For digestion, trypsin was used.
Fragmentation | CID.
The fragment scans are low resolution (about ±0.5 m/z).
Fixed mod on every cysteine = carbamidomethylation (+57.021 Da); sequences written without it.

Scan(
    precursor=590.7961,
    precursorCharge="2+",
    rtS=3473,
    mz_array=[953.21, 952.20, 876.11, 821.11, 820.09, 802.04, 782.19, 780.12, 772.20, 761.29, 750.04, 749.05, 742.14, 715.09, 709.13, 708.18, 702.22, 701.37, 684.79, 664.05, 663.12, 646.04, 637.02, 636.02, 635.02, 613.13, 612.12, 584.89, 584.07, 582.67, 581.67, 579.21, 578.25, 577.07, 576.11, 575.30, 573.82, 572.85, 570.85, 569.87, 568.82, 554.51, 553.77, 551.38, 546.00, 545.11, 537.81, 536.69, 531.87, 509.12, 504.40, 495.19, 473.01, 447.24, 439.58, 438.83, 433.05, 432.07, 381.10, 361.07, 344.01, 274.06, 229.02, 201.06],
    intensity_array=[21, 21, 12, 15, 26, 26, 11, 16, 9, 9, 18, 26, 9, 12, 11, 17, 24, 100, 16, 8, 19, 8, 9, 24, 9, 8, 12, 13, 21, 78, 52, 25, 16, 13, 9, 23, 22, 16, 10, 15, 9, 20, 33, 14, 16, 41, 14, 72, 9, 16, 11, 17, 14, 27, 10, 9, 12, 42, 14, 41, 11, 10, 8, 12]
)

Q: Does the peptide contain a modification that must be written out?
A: No reportable modification.

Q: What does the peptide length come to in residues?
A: 10 residues.

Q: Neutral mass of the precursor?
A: The calculation (m/z − 1.00728) × 2 returns 1179.578 Da.

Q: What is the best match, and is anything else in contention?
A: DLDEYIASVR, almost certain

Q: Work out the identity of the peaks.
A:
mz,ion
229.02,b2
274.06,y2
344.01,b3 or y3-NH3
361.07,y3
432.07,y4
433.05,y4 iso1
473.01,b4
545.11,y5
546.00,y5 iso1
581.67,prec-H2O++
582.67,prec-NH3++
636.02,b5
637.02,b5 iso1
708.18,y6
749.05,b6
820.09,b7
821.11,b7 iso1
952.20,y8

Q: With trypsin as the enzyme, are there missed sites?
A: No, none.

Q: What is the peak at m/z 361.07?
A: m/z 361.07 is assigned as y3, that is, the last 3 residues (SVR), charge 1+.

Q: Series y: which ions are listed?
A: y2, y3, y4, y5, y6 and y8.

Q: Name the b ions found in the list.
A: b2, b4, b5, b6 and b7.